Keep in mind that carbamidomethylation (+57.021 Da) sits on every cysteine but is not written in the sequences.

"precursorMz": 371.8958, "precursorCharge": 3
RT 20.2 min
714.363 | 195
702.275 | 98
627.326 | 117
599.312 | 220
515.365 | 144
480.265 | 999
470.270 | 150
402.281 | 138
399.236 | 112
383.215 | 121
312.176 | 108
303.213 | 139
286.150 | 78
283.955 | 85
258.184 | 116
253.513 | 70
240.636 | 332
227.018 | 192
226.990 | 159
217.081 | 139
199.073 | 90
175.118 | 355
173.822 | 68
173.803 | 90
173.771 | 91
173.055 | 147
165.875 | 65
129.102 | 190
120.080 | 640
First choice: RELAELVKR
Assignment confidence: 0.99
Competing matches: nothing close
Theoretical neutral mass: 1112.6666 Da; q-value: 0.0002; Source protein: Chromatin modification-related protein MEAF6 (MEAF6, Q9HAF1); Residues: 17-25; Protein's organism: Homo sapiens; Precursor neutral mass: 1112.666 Da; Residues whose order the peaks leave open: R1-E2
Ion assignments:
714.363 | 195 unknown
702.275 | 98 unknown
627.326 | 117 unknown
599.312 | 220 b5
515.365 | 144 y4
480.265 | 999 unknown
470.270 | 150 b4
402.281 | 138 y3
399.236 | 112 b3
383.215 | 121 unknown
312.176 | 108 unknown
303.213 | 139 y2
286.150 | 78 b2
283.955 | 85 unknown
258.184 | 116 y4++
253.513 | 70 unknown
240.636 | 332 unknown
227.018 | 192 unknown
226.990 | 159 unknown
217.081 | 139 unknown
199.073 | 90 unknown
175.118 | 355 y1
173.822 | 68 unknown
173.803 | 90 unknown
173.771 | 91 unknown
173.055 | 147 unknown
165.875 | 65 unknown
129.102 | 190 unknown
120.080 | 640 unknown

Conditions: Material from Homo sapiens was analysed. Sample details: treatment: bait: KAT6A-TIF2 fusion. The proteins had been digested by trypsin. The fragmentation method was HCD, and the measurements were made on Orbitrap Exploris 480.